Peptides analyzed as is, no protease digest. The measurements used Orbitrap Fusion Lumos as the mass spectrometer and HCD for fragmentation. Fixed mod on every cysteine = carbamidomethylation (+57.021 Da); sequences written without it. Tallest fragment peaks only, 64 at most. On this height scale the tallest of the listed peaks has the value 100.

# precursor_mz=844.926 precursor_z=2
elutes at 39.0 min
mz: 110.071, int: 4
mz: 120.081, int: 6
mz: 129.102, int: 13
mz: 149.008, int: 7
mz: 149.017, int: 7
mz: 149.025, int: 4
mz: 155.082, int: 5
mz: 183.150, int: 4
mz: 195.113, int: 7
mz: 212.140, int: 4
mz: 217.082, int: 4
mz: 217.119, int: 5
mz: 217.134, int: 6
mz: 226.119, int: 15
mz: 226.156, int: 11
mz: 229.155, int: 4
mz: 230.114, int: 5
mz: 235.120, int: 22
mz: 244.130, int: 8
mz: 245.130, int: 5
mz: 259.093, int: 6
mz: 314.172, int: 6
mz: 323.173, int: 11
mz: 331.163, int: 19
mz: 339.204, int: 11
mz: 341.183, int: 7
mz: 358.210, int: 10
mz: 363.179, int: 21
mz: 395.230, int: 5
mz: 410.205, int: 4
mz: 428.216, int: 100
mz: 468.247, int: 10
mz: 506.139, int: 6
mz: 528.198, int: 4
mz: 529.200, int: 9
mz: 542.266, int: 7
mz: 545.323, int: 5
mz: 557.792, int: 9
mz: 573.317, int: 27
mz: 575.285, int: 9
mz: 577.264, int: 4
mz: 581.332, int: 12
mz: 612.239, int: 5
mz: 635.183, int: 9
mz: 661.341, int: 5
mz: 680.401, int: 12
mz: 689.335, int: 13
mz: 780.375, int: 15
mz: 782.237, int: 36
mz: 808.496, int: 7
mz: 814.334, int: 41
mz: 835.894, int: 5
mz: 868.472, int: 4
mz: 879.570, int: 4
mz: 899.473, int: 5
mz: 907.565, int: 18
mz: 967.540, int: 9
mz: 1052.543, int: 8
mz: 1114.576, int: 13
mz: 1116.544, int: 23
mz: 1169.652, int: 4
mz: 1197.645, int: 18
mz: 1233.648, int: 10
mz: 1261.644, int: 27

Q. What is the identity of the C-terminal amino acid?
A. S, serine.

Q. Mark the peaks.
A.
m/z 331.16: y3
m/z 428.22: y4
m/z 575.29: y5
m/z 1116.54: y10
m/z 235.12: b2
m/z 363.18: b3
m/z 573.32: b5
m/z 868.47: b8
m/z 967.54: b9
m/z 1114.58: b10
m/z 557.79: b10^2
m/z 1261.64: b11
m/z 217.08: y2-17
m/z 410.21: y4-18
m/z 1052.54: y10-64
m/z 1197.65: b11-64
m/z 545.32: a5
m/z 1233.65: a11
m/z 195.11: internal-PP
m/z 217.13: internal-FP-28
m/z 226.12: internal-QP
m/z 245.13: internal-FP
m/z 323.17: internal-PPQ
m/z 339.20: internal-QPL
m/z 395.23: internal-PPTV
m/z 542.27: internal-PPTVM[+15.9949]
m/z 689.34: internal-PPTVM[+15.9949]F
m/z 110.07: Imm-H
m/z 120.08: Imm-F

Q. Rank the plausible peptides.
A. PHQPLPPTVM[+15.9949]FPPQS
Probability correct: 0.99
Alternative assignments: none

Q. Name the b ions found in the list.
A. b2, b3, b5, b8, b9, b10 and b11.

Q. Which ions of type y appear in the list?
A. y3, y4, y5 and y10.

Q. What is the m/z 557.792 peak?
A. The signal at m/z 557.792 corresponds to b10^2, namely the first 10 residues (PHQPLPPTVM), charge 2+.

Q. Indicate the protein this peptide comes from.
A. Beta-casein (CSN2, P02666, Bos taurus), residues 162 to 176.